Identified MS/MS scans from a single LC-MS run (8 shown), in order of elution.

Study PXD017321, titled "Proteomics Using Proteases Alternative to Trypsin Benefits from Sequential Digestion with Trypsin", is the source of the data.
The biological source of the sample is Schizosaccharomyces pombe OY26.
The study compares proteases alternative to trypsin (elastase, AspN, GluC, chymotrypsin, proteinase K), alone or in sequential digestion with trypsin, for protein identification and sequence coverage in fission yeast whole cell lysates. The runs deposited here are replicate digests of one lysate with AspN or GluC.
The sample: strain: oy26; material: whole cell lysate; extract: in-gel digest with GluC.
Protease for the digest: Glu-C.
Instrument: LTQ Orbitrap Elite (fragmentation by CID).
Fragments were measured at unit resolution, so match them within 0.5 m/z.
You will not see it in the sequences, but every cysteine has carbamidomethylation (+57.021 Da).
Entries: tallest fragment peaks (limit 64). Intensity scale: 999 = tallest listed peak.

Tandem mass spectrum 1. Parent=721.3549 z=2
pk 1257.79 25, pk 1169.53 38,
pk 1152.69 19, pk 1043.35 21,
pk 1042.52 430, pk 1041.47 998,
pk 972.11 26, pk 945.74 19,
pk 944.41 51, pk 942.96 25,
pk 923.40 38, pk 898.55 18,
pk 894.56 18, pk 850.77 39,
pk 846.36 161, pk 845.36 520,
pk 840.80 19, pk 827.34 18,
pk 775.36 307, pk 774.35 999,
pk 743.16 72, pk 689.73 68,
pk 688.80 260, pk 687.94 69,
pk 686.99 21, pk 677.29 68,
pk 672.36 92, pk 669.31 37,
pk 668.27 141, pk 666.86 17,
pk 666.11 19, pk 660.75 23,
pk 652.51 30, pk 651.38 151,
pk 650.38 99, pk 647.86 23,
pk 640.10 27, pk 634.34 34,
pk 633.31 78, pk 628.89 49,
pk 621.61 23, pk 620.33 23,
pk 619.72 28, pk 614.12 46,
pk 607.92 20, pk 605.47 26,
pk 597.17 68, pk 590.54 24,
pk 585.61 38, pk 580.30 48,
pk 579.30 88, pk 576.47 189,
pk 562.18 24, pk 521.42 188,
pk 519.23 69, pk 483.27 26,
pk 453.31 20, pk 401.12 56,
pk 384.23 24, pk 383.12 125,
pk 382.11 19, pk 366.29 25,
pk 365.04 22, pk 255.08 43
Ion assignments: 255.08 is b3-H2O, 383.12 is b4-H2O, 401.12 is b4, 519.23 is y4, 521.42 is y10^2+, 576.47 is y11-H2O^2+, 579.30 is b6-H2O, 597.17 is b6, 628.89 is y12^2+, 650.38 is b7-H2O, 651.38 is b7-NH3, 652.51 is b7-NH3 isotope, 668.27 is b7, 669.31 is b7 isotope, 677.29 is y6, 774.35 is y7, 775.36 is y7 isotope, 827.34 is y8-H2O, 845.36 is y8, 846.36 is y8 isotope, 923.40 is b10, 944.41 is y9, 1041.47 is y10, 1042.52 is y10 isotope, 1169.53 is y11
Candidates: {"NASQPVAPSASQRE": "near certain"}

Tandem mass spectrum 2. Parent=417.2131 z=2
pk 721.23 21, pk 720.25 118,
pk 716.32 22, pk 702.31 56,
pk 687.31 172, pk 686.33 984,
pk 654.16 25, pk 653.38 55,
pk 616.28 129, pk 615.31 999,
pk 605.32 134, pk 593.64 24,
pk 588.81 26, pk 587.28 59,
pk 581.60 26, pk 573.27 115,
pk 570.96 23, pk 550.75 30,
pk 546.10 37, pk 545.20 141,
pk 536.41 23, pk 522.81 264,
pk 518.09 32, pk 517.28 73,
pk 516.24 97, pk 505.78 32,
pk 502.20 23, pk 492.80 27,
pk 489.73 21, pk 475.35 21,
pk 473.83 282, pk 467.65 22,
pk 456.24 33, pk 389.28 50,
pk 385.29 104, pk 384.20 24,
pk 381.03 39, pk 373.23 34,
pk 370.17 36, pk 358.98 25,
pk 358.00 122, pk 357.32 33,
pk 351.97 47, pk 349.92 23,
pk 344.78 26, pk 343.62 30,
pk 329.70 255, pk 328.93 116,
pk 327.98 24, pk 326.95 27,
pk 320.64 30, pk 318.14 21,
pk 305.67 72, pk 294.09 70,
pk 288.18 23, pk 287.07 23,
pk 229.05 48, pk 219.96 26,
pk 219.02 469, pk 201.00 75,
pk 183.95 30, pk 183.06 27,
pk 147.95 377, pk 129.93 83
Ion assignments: 129.93 is y1-H2O, 147.95 is y1, 219.02 is y2, 229.05 is b2, 318.14 is y3, 385.29 is b3, 516.24 is b4, 605.32 is y5, 615.31 is b5, 616.28 is b5 isotope, 686.33 is b6, 687.31 is b6 isotope, 702.31 is y6-H2O, 720.25 is y6, 721.23 is y6 isotope
Candidates: {"IDRMVAE": "near certain"}

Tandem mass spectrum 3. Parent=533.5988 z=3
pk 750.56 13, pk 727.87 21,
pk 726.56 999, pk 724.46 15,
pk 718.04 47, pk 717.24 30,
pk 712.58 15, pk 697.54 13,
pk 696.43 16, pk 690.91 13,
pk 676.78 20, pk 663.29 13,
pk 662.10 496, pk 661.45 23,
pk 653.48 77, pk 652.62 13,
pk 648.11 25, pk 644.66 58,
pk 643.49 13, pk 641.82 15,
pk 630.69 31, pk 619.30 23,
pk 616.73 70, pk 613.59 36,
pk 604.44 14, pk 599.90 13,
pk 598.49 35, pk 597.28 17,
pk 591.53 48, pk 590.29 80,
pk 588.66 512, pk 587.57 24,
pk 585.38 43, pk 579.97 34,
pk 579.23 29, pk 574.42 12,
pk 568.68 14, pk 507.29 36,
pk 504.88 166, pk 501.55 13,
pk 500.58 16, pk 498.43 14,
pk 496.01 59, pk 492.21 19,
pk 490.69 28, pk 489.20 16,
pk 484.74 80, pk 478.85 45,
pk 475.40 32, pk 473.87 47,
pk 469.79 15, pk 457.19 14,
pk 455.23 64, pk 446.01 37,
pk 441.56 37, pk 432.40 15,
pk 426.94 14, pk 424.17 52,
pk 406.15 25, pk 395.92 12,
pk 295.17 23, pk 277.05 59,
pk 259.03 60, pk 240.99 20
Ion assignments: 277.05 is y2, 406.15 is y3-H2O, 424.17 is y3, 473.87 is b9^2+, 484.74 is b13^3+, 588.66 is b11^2+, 662.10 is b12^2+, 726.56 is b13^2+
Candidates: {"VSKAAAFDRTQFEE": "near certain"}

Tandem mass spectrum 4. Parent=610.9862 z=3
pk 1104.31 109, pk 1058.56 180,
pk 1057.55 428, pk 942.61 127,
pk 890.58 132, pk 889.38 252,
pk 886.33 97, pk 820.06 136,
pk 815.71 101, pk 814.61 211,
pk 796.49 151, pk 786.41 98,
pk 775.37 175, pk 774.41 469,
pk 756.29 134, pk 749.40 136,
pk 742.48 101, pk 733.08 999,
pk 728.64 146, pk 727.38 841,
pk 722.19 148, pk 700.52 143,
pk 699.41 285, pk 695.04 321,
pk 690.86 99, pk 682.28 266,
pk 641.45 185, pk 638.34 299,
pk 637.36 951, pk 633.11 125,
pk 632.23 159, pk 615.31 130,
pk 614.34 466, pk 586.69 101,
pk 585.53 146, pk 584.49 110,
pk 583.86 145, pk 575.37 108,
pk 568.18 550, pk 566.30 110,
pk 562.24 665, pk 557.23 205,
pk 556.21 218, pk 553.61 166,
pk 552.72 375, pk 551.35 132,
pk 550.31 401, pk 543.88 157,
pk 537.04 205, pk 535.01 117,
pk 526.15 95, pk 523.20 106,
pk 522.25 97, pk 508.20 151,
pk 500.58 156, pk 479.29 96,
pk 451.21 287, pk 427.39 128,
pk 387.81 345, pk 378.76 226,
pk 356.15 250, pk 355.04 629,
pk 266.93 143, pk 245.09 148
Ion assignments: 387.81 is y6^2+, 451.21 is y3, 550.31 is y4, 551.35 is y4 isotope, 552.72 is y9^2+, 562.24 is b15^3+, 614.34 is b6, 615.31 is b6 isotope, 637.36 is y5, 638.34 is y5 isotope, 641.45 is b12^2+, 690.86 is b13^2+, 699.41 is a7, 727.38 is b7, 774.41 is y6, 775.37 is y6 isotope, 796.49 is b8-H2O, 814.61 is b8, 815.71 is b8 isotope, 889.38 is y7, 942.61 is b9, 1057.55 is b10, 1058.56 is b10 isotope
Candidates: {"RLLSSGISQDHSVFRE": "near certain"}

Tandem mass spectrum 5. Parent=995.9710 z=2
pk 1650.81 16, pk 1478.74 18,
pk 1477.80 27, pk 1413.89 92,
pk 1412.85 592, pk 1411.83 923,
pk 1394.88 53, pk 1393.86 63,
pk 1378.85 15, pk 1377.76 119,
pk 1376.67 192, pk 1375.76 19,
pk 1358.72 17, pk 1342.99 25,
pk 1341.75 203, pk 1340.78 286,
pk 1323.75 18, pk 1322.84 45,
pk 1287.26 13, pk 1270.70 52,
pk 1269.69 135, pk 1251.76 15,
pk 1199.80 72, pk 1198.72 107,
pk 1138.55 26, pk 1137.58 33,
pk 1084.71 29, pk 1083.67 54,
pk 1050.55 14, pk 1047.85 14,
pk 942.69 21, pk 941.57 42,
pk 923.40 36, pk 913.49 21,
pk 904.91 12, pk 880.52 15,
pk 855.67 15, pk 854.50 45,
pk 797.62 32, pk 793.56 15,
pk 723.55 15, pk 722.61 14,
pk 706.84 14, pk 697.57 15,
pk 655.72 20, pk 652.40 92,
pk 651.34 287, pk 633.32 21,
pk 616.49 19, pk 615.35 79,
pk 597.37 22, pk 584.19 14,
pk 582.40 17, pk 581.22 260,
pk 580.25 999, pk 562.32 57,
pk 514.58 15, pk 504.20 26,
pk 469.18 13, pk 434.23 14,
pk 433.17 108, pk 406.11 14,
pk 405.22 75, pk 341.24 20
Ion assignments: 562.32 is y5-H2O, 580.25 is y5, 581.22 is y5 isotope, 597.37 is b7-H2O, 615.35 is b7, 616.49 is b7 isotope, 633.32 is y6-H2O, 651.34 is y6, 652.40 is y6 isotope, 854.50 is b10, 855.67 is b10 isotope, 941.57 is b11, 942.69 is b11 isotope, 1083.67 is b13, 1084.71 is b13 isotope, 1137.58 is y12, 1138.55 is y12 isotope, 1198.72 is b14, 1199.80 is b14 isotope, 1269.69 is b15, 1270.70 is b15 isotope, 1322.84 is b16-H2O, 1340.78 is b16, 1341.75 is b16 isotope, 1376.67 is y15, 1377.76 is y15 isotope, 1393.86 is b17-H2O, 1411.83 is b17, 1412.85 is b17 isotope, 1477.80 is y16, 1478.74 is y16 isotope
Candidates: {"AAAKATTPAASAADAAAPGDYE": "very likely"}

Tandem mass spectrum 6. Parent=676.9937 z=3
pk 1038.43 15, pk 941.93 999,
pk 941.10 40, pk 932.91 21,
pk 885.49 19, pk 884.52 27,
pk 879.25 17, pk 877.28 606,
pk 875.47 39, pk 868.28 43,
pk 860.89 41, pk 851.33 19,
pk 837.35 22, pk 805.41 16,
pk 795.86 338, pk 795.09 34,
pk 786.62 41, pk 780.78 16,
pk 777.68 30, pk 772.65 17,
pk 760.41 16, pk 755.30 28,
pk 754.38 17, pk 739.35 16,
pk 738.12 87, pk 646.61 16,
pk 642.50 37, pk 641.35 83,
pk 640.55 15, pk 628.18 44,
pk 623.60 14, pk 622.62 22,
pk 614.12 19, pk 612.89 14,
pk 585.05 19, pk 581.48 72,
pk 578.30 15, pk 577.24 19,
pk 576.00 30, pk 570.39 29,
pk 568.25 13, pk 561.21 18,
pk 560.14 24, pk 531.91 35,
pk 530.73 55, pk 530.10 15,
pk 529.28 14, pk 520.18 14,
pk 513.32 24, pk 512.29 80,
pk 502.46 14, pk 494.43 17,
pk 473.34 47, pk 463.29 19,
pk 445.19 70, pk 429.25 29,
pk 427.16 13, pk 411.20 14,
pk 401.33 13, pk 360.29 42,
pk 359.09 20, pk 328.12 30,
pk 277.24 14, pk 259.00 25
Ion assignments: 259.00 is y2-H2O, 581.48 is b9^2+, 738.12 is b12^2+, 795.86 is y13^2+ or b13^2+, 868.28 is y7, 877.28 is b14^2+, 941.93 is b15^2+
Candidates: {"YFQRPITRVPTDDYEE": "near certain"}

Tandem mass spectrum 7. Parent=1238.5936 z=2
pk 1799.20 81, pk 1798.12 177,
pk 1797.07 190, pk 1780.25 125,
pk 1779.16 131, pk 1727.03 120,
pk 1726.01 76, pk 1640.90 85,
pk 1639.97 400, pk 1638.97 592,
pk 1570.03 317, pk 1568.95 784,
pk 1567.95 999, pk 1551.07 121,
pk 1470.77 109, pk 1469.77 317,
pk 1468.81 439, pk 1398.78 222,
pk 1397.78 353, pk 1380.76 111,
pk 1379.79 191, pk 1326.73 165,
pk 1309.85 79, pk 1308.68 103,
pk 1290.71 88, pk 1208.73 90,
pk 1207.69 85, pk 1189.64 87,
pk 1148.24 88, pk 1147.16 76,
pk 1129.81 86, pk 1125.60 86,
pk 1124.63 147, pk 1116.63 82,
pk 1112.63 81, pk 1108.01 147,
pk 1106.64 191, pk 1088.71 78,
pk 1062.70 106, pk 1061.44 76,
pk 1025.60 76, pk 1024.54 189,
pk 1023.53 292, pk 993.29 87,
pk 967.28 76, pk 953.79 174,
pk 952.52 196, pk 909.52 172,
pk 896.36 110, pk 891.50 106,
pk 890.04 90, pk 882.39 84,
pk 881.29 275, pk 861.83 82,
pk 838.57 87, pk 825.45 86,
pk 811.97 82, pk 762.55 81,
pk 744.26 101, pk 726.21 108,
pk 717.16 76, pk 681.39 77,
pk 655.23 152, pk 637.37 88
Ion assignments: 838.57 is y9, 891.50 is y10-H2O, 909.52 is y10, 952.52 is b9, 993.29 is b21^2+, 1023.53 is b10, 1024.54 is b10 isotope, 1106.64 is b11-H2O, 1124.63 is b11, 1125.60 is b11 isotope, 1129.81 is b24^2+, 1207.69 is b12-H2O, 1208.73 is b12-NH3, 1308.68 is b13-H2O, 1309.85 is b13-H2O isotope, 1326.73 is b13, 1379.79 is b14-H2O, 1397.78 is b14, 1398.78 is b14 isotope, 1468.81 is b15, 1469.77 is b15 isotope, 1567.95 is b16, 1568.95 is b16 isotope, 1638.97 is b17, 1639.97 is b17 isotope, 1726.01 is b18, 1797.07 is b19, 1798.12 is b19 isotope
Candidates: {"INTTHDQAAATTTAAVASASTTATAE": "near certain"}

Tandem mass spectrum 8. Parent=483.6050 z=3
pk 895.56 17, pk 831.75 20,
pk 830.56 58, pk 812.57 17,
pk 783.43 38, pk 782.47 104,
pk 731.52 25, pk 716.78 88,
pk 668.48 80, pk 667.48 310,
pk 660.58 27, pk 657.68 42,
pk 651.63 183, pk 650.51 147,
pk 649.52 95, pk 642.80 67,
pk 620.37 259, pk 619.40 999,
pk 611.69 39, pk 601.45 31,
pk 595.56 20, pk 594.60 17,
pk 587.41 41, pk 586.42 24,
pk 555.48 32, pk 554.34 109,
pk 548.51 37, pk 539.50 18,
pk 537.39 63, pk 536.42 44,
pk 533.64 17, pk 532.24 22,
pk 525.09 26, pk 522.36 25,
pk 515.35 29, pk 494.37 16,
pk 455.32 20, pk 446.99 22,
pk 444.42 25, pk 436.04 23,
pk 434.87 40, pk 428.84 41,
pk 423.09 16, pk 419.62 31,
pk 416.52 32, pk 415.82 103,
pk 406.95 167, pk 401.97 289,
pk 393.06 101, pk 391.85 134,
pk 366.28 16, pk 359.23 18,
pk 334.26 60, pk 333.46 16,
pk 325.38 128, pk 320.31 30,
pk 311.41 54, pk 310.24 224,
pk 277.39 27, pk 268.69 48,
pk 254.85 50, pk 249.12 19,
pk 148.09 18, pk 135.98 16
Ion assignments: 148.09 is y1, 310.24 is y5^2+, 325.38 is b6-H2O^2+, 334.26 is b6^2+, 391.85 is y6^2+, 406.95 is b7-H2O^2+, 415.82 is b7^2+, 455.32 is b4, 522.36 is y4, 536.42 is b5-H2O, 537.39 is b5-NH3, 554.34 is b5, 555.48 is b5 isotope, 601.45 is y5-H2O, 619.40 is y5, 620.37 is y5 isotope, 649.52 is b6-H2O, 650.51 is b6-NH3, 651.63 is b11^2+, 667.48 is b6, 668.48 is b6 isotope, 782.47 is y6, 783.43 is y6 isotope, 830.56 is b7, 831.75 is b7 isotope, 895.56 is y7
Candidates: {"QVRAVLYPRFAE": "near certain"}